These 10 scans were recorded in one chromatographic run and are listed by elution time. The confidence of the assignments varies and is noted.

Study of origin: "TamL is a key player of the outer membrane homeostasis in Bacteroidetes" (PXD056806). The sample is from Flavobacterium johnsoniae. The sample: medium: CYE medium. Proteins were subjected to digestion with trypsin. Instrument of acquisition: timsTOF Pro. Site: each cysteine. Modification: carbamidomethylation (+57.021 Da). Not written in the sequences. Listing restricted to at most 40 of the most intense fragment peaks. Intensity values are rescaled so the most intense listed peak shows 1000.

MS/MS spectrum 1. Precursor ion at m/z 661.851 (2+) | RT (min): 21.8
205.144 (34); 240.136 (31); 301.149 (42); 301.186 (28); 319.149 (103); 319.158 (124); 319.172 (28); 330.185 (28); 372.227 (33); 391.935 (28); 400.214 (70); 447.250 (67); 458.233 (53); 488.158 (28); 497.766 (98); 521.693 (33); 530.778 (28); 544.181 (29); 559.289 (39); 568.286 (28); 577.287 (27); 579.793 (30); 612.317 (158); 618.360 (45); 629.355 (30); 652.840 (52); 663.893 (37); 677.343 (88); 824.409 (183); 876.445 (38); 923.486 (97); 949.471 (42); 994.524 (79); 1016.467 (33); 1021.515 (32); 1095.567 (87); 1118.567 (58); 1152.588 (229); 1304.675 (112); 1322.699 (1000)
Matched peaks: none
Interpretation: unknown

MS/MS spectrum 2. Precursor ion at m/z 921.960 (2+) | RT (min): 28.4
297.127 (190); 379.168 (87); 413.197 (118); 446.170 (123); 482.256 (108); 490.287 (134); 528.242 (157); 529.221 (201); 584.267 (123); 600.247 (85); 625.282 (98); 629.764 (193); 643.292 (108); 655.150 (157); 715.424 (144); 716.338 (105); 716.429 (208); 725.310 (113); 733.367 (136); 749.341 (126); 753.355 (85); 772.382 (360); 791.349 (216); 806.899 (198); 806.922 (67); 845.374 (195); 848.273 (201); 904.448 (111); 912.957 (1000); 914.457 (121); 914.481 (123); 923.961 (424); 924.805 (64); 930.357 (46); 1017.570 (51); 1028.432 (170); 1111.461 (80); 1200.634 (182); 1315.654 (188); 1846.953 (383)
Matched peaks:
y4 490.287
y6 715.424
y11 1200.634
y12 1315.654
y15(2+) 806.922
b6 643.292
b6-H2O 625.282
b11-NH3 1111.461
precursor-H2O(2+) 912.957
Interpretation: ETPSLDDAGNQPKETIK
Confidence in the match: 0.90

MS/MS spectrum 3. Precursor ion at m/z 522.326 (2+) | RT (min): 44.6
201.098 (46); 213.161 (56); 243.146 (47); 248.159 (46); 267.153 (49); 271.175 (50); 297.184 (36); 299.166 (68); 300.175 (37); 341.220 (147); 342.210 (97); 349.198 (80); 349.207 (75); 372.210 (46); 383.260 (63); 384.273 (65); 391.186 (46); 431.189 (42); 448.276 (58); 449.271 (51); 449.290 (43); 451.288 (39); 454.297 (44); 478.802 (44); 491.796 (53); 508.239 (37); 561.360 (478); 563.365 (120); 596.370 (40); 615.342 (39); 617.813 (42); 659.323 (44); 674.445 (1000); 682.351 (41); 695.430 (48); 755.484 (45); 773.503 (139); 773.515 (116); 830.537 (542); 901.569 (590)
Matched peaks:
y2 248.159
y3 349.207
y4 448.276
y5 561.360
y6 674.445
y7 773.515
y8 830.537
y9 901.569
y9(2+) 451.288
b7 596.370
VI internal 213.161
AGVI internal 341.220
Interpretation: AAAGVIIVTTK
Confidence in the match: 0.90

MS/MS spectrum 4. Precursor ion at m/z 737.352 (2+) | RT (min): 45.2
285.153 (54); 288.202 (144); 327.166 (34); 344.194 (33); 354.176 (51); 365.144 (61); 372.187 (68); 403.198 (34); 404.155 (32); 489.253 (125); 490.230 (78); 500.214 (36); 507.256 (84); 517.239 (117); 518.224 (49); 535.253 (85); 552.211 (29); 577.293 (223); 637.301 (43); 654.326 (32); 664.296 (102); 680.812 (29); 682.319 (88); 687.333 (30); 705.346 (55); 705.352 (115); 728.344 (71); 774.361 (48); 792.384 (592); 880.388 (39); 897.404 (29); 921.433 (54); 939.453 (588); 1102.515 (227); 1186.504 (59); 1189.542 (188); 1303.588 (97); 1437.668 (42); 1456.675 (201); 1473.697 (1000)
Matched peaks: none
Interpretation: no confident match

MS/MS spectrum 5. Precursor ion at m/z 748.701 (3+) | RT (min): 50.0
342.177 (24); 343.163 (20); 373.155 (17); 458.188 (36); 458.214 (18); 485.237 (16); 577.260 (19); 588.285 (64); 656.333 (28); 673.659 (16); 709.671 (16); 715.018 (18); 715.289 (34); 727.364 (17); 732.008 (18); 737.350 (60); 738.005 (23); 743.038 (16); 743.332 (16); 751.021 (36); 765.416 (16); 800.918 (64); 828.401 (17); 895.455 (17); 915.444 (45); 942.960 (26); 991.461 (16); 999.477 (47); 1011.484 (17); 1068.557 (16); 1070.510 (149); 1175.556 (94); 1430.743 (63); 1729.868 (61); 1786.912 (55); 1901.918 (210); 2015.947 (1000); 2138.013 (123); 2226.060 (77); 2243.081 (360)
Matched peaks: none
Interpretation: none found
Some peaks fit a peptide that may have been co-isolated: NINDGEAVRVPYSTATGYTSK, charge 3, m/z 748.37; its peaks: b3 342.177, y7 727.364, y9 915.444, y11 1175.556, y16 1729.868, y18 1901.918

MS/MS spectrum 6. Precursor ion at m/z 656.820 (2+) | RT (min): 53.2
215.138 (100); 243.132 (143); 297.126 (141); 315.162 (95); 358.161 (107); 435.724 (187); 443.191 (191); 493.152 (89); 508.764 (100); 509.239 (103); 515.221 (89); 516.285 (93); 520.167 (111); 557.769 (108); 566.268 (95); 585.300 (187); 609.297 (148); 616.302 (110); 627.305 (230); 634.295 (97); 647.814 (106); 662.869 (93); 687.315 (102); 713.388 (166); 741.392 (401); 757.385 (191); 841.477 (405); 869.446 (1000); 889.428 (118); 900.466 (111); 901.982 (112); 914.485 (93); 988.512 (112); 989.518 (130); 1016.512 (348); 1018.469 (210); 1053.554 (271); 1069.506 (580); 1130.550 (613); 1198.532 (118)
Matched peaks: none
Interpretation: no peptide assigned
Some peaks fit a peptide that may have been co-isolated: IEDNRLQFNY, charge 2, m/z 656.32; its peaks: b2 243.132, b3 358.161, y3 443.191, b6 741.392, b7 869.446, b8 1016.512, y8 1069.506

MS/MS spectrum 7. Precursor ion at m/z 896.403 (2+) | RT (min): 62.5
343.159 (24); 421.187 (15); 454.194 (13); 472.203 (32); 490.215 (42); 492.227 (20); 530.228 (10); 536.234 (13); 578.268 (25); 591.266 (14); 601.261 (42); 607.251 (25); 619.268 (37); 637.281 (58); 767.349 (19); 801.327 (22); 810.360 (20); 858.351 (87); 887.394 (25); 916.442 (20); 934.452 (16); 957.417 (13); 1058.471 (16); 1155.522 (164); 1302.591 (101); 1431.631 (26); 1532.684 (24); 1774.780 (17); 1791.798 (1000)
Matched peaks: none
Interpretation: unidentified

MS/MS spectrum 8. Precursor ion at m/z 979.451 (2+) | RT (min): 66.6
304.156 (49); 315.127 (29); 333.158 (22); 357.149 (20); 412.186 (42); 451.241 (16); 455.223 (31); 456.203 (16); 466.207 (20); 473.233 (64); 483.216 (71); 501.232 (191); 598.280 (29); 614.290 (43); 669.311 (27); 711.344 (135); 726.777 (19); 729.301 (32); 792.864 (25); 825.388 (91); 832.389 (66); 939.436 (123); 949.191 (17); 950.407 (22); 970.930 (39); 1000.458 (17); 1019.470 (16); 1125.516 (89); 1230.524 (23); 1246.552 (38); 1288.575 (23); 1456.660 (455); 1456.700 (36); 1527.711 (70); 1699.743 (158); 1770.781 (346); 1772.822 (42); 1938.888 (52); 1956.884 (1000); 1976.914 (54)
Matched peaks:
y6 825.388
y7 939.436
b9 1019.470
y12-H2O(2+) 711.344
precursor-NH3(2+) 970.930
Interpretation: QDFQNSVSLNM(ox)LFQDR
Confidence in the match: 0.30
Likely interfering peptide: SVANGAPAYWNNPYFER, charge 2, m/z 978.46; its peaks: y4 614.290, y8 1125.516, y9 1288.575, y11 1456.660, y12 1527.711

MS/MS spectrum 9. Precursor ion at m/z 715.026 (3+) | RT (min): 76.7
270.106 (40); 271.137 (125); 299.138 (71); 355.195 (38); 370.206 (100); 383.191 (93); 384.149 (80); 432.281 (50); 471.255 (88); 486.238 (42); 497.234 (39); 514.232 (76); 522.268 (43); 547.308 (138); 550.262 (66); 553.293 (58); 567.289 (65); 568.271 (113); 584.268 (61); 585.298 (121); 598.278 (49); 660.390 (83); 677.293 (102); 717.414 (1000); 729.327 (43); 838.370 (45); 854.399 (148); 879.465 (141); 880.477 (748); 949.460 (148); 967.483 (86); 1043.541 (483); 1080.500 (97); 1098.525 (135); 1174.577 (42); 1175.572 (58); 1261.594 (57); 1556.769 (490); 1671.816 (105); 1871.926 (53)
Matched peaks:
y4 432.281
y5 547.308
y6 660.390
y7 717.414
y8 880.477
y9 1043.541
y9(2+) 522.268
y10 1174.577
b3 271.137
b4 370.206
b9-H2O 838.370
YYGI internal 497.234
y10 M+1 1175.572
Interpretation: GNVVSNP(ox)GDLMYYGIDATIK
Confidence in the match: 0.45
Also possible: GNVVSNPGDLM(ox)YYGIDATIK - 0.40
Positional isomers that this scan does not fully resolve.

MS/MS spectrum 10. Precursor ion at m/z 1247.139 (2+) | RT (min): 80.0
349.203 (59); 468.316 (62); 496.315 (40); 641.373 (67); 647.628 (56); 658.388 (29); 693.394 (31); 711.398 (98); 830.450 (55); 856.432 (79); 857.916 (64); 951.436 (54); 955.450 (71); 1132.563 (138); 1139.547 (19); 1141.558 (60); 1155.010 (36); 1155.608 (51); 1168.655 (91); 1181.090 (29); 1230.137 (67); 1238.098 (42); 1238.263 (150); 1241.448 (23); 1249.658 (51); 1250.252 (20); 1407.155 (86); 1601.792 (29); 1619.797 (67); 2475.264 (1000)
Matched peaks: none
Interpretation: not identified